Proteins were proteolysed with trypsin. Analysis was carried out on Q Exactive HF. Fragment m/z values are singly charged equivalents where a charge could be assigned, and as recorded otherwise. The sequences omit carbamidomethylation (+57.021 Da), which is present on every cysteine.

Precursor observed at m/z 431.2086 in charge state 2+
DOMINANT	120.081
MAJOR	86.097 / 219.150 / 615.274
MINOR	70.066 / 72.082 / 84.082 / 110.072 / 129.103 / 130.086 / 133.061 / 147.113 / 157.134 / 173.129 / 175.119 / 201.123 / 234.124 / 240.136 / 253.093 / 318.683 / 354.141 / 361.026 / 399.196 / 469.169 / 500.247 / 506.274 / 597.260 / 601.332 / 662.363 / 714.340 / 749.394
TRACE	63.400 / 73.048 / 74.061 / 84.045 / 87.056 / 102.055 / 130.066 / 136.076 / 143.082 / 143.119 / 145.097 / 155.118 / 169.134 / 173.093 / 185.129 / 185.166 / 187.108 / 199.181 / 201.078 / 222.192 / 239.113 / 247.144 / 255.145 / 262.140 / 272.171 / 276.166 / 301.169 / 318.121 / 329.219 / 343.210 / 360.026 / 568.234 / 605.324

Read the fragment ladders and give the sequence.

The precursor sits at m/z 431.2086 with charge 2+, so the neutral mass is 860.403 Da.

y series, C-terminal end first, starting from the mass of water plus a proton (19.018):
y1 147.113: +128.095 = K
y2 262.140: +115.027 = D
y3 399.196: +137.056 = H
y4 500.247: +101.051 = T
y5 615.274: +115.027 = D
y6 714.340: +99.066 = V
The whole peptide (MH+) lies 147.07 above the last y ion, matching F

Peptide: FVDTHDK | calculated mass: 860.403 Da.

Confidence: 99%
Ion assignments: {"72.082": "Imm-V", "74.061": "Imm-T", "84.082": "Imm-K-NH3", "110.072": "Imm-H", "120.081": "Imm-F", "129.103": "y1-H2O", "130.086": "y1-NH3", "147.113": "y1", "219.150": "a2", "239.113": "int TH", "247.144": "b2", "253.093": "int HD", "262.140": "y2", "354.141": "int DTH", "399.196": "y3", "469.169": "int DTHD", "500.247": "y4", "597.260": "y5-H2O", "615.274": "y5", "714.340": "y6"}